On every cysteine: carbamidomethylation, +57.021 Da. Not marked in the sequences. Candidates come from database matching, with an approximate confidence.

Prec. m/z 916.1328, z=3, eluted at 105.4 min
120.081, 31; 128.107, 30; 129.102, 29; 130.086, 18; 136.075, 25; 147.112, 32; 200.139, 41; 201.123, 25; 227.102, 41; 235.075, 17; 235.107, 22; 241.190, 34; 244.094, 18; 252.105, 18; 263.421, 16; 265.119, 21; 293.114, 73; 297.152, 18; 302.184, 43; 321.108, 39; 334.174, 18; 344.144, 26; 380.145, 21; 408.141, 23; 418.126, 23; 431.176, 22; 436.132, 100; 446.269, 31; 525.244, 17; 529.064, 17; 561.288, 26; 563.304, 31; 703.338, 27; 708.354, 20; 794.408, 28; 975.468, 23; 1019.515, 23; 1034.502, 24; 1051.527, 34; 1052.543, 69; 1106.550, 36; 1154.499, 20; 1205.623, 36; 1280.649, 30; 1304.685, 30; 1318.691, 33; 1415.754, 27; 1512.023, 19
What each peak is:
mz,ion
147.11,y1+
563.30,y5+
1019.52,y9+
1106.55,y10+
1205.62,y11+
1304.69,y12+
703.34,b6+
975.47,b9+
129.10,y1-H2O+
130.09,y1-NH3+
708.35,y13-NH3++
297.15,b3-H2O+
200.14,a2+
344.14,int(LDD)
431.18,int(SLDD)
Shortlist:
1. NISM(+15.99)QIASNPEIQVVSLDDISDLTK (90%)
Theoretical neutral mass: 2745.3742 Da | Error: +0.8 ppm | Explained intensity: 29% | Protein match: Elongation factor Ts, chloroplastic (tsf, Q9TK50) | Location: 98-122 | Protein's organism: Phaeodactylum tricornutum | Order taken from the database: N1-I6, A7-N9, P10-Q13, L17-I20, S21-T24

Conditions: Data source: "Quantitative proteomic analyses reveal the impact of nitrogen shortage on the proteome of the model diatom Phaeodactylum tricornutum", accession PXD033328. Source species: Phaeodactylum tricornutum. The sample: strain: Pt1 CCMP2561; material: cells; time: 7 days. Peptides were produced with trypsin as the protease. Mass spectrometer Q Exactive HF, fragmentation HCD.